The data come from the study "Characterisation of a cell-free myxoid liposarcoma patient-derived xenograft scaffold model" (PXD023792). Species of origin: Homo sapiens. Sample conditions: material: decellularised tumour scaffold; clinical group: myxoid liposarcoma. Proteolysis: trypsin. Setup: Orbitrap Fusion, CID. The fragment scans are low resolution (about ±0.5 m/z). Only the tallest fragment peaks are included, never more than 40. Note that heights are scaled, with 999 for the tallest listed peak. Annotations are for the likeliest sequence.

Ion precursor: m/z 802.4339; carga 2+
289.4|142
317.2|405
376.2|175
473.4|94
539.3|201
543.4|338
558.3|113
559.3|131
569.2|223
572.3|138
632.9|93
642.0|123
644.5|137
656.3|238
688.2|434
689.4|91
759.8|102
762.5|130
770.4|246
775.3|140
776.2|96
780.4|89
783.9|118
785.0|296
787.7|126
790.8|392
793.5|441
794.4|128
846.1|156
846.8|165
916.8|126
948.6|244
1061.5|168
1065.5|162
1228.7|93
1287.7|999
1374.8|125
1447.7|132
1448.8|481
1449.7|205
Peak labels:
376.2  y1 +K(+229.16)
539.3  y2 +Y
688.2  y3 +C(+45.99)
948.6  y5 +FL
1061.5  y6 +L
1287.7  y8 +PE
644.5  y8++
317.2  b1 +(+229.16)-S
543.4  b3 +PE
656.3  b4 +L
1065.5  b7 +FLC(+45.99)
1228.7  b8 +Y
289.4  a1
793.5  precursor-H2O++
What it could be:
  (+229.16)-SPELFLC(+45.99)YK(+229.16) - 99%
Bonds covered: 6 of 8
Protein match: DENN domain-containing protein 4C (DENND4C, Q5VZ89)
Protein positions: 82-90
Stretches of unproven order: P2-E3, F5-L6